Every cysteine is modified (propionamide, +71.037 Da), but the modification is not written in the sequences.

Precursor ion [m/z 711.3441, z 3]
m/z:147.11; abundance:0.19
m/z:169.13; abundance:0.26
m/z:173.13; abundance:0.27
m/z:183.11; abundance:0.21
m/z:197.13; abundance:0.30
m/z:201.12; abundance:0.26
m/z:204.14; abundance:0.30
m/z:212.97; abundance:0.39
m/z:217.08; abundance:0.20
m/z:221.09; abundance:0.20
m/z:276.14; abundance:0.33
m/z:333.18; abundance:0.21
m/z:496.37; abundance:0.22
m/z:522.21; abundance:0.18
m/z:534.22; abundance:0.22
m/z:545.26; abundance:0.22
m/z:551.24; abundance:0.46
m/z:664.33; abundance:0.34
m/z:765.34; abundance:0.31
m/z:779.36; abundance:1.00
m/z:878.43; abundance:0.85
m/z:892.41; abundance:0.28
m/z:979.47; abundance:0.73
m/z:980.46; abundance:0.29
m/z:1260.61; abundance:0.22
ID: YGINTTDIFQTVDLW[+31.9898]EGK (0.90)
Molecular formula: C96H142N22O33 | Calculated monoisotopic mass: 2131.0110 Da | Explained intensity: 75% | Protein: Transgelin-2 (TAGLN2, Q5E9F5) | Species: Bos taurus | Neutral mass: 2131.010 Da | Stretches of unproven order: Y1-G2, I3-D7, F9-Q10, T11-V12
Annotation:
147.11,y1
173.13,int TV-CO
183.11,int TV-H2O
201.12,int TV
204.14,y2
217.08,int TD
221.09,b2
276.14,int FQ
333.18,y3
534.22,y4-NH3
545.26,y9-H2O++
551.24,y4
664.33,y5
765.34,b7
779.36,y6
878.43,b8
979.47,y8

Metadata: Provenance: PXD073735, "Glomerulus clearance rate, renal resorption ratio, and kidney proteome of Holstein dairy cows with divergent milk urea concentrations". The sample was obtained from Bos taurus. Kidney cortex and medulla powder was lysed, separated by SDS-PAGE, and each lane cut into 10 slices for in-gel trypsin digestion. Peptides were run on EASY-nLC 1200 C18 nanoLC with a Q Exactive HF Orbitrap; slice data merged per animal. Enzyme used for proteolysis: trypsin. Data were collected on Q Exactive HF.